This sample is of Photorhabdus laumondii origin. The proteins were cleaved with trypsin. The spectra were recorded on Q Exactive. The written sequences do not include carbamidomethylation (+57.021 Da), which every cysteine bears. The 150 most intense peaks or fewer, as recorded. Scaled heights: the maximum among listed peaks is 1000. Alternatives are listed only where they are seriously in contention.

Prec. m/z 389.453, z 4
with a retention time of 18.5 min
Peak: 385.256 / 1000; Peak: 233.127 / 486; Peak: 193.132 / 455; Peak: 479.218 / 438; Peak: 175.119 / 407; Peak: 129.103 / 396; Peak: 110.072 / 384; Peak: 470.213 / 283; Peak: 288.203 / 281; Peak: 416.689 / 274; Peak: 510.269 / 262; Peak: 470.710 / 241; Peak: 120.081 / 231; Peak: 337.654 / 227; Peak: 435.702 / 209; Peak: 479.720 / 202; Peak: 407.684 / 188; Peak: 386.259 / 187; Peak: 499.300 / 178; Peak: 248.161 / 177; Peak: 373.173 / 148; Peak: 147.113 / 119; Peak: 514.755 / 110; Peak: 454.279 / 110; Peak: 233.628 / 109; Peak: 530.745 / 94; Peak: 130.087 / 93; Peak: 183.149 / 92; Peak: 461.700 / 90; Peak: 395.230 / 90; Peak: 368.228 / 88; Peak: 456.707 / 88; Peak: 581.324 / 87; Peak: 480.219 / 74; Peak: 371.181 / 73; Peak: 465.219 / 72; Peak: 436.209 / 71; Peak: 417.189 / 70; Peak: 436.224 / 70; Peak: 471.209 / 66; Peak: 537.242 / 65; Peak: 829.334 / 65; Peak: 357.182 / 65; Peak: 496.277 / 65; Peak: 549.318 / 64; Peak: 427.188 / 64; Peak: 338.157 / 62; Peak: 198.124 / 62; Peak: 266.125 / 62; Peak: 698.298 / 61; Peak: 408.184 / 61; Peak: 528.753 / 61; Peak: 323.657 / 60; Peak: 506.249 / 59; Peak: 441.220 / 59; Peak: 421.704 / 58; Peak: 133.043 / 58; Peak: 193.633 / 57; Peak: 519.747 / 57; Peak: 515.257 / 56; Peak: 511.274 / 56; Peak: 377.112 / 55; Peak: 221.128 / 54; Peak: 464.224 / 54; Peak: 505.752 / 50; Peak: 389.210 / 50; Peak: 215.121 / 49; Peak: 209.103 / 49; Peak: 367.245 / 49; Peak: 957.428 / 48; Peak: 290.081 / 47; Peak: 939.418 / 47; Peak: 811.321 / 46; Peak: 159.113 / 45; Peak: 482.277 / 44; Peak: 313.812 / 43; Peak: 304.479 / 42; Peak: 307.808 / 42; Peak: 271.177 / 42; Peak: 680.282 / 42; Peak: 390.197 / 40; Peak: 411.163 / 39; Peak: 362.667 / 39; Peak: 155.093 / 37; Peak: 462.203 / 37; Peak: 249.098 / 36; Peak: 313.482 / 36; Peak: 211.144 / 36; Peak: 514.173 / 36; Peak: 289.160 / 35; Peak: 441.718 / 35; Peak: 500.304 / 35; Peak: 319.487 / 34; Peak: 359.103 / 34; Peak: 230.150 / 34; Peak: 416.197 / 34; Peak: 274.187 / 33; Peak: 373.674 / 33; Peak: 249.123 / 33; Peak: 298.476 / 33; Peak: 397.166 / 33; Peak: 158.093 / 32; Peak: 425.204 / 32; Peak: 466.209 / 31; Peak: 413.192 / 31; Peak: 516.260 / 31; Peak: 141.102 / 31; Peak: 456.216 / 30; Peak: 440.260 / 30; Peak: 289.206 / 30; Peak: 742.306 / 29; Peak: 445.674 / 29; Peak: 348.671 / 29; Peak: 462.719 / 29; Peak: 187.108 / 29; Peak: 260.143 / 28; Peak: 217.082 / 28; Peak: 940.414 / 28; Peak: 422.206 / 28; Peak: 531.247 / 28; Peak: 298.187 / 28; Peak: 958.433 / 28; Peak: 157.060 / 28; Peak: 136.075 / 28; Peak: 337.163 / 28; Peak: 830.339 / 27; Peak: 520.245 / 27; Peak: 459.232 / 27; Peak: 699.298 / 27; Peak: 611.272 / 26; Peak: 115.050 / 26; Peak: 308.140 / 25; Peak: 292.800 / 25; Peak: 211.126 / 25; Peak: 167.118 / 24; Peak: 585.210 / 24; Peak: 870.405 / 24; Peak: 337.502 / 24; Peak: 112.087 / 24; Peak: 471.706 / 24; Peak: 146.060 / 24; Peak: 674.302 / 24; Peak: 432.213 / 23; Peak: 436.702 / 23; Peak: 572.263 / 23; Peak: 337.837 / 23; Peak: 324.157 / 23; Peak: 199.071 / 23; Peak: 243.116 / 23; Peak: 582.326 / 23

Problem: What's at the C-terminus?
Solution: R (arginine).

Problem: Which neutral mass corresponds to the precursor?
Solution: Take the m/z, subtract 1.00728, multiply what remains by 4, and you get 1553.783 Da.

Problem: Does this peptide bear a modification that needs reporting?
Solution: The answer is no.

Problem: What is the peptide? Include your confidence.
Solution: KMLAHCESVNPIR
Estimated confidence: 99%
Not ruled out: none found

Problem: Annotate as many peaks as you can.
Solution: 175.119 y1, 288.203 y2, 385.256 y3, 193.132 y3++, 499.300 y4, 260.143 b2, 581.324 b5, 371.181 b6++, 870.405 b7, 435.702 b7++, 957.428 b8, 479.218 b8++, 528.753 b9++, 158.093 y1-NH3, 271.177 y2-NH3, 367.245 y3-H2O, 368.228 y3-NH3, 482.277 y4-NH3, 243.116 b2-NH3, 362.667 b6-NH3++, 427.188 b7-NH3++, 939.418 b8-H2O, 470.213 b8-H2O++, 519.747 b9-H2O++, 159.113 int(SV-CO), 183.149 int(PI-CO), 187.108 int(SV), 199.071 int(ES-H2O), 209.103 int(AH), 211.144 int(PI), 217.082 int(ES), 290.081 int(CE), 359.103 int(CES-H2O), 377.112 int(CES), 514.173 int(HCES), 110.072 immonium H, 112.087 immonium R-NH3, 133.043 immonium C(cam), 193.633 y3++ isotope, 289.206 y2 isotope, 386.259 y3 isotope, 436.209 b7++ isotope, 470.710 b8-H2O++ isotope, 471.209 b8-H2O++ 2nd isotope, 471.706 b8-H2O++ 3rd isotope, 479.720 b8++ isotope, 480.219 b8++ 2nd isotope, 500.304 y4 isotope, 520.245 b9-H2O++ isotope, 582.326 b5 isotope, 940.414 b8-H2O isotope, 958.433 b8 isotope
Further peaks fit a co-eluting peptide: HQAEAHASIDTFTK, charge 4, m/z 389.69; its peaks: 147.113 y1, 248.161 y2, 266.125 b2, 337.163 b3, 395.230 y3, 466.209 b4, 496.277 y4, 537.242 b5, 674.302 b6